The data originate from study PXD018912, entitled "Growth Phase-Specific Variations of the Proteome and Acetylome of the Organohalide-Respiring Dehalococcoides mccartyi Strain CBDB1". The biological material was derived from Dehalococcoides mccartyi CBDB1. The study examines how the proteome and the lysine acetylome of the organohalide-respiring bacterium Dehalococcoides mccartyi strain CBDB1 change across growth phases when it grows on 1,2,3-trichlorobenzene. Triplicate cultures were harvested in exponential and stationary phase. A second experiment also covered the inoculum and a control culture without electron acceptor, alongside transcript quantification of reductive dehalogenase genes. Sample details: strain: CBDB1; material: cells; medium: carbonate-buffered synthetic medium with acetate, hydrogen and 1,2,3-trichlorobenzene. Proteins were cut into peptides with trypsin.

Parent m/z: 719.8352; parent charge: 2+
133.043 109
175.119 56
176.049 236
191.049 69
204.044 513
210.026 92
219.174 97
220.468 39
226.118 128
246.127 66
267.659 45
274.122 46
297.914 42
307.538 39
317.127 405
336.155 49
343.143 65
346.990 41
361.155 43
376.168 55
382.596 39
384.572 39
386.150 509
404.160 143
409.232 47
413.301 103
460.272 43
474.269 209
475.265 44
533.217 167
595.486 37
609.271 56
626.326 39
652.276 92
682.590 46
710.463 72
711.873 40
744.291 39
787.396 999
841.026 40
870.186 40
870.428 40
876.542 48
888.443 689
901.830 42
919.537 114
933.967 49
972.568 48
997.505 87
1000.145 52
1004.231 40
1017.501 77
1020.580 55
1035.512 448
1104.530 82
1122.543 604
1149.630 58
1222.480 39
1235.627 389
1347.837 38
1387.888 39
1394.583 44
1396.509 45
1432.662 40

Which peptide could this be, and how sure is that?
{"[Carbamyl]-C[Carbamidomethyl]LSFTPTDGLER": "very likely, 90%"}

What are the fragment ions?
y7 = 787.40, y8 = 888.44, y10 = 1122.54, b1 = 204.04, b3-H2O = 386.15, y9 = 1035.51, b2 = 317.13, y11 = 1235.63, a1 = 176.05, y4 = 474.27, b4-H2O = 533.22, b3 = 404.16, C(cam) immonium = 133.04, b5 = 652.28, y10-H2O = 1104.53, y9-H2O = 1017.50, y1 = 175.12, a3 = 376.17, internal-SFT = 336.16, y8-H2O = 870.43

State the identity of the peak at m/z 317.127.
The peak at m/z 317.127 comes from b2, that is, the first 2 residues (CL), charge 1+.